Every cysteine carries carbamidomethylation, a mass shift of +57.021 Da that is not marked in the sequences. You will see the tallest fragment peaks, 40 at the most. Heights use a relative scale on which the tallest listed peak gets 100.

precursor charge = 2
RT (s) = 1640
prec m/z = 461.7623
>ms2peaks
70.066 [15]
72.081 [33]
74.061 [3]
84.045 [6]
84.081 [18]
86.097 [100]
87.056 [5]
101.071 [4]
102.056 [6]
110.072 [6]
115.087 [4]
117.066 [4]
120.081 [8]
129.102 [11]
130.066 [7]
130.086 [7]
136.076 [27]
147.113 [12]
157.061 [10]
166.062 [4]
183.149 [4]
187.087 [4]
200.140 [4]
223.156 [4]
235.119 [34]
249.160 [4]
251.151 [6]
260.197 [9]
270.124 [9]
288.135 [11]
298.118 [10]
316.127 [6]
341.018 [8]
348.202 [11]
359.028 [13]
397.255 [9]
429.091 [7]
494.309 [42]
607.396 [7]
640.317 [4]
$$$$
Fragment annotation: y1 +K (147.113); y2 +I (260.197); y3 +H (397.255); y4 +P (494.309); y5 +I (607.396); b2 +EW (316.127); y1-18 (129.102); y1-17 (130.086); b2-18 (298.118); a1 (102.056); a2 (288.135); int(HI-28) (223.156); int(PH) (235.119); int(HI) (251.151); int(IPH) (348.202); immonium P (70.066); immonium E-18 (84.045); immonium K-17 (84.081); immonium L/I (86.097); immonium H (110.072)
Potential peptides:
1. EWIPHIK [99%]
Formula: C45H67N11O10 | Precursor mass error: +3.0 ppm | Share of listed intensity explained: 67% | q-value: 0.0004 | From protein: Alpha amylase, catalytic domain protein (ANACAC_00945, B0MC02) | Organism: Anaerostipes caccae | Residues the ladder does not order: E1-W2

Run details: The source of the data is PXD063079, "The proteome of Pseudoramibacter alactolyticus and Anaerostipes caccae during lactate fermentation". The study's record names Anaerostipes caccae and Pseudoramibacter alactolyticus. Experimental condition: material: cells; time: mid-exponential phase. The protease here was trypsin. These are HCD spectra acquired on Q Exactive.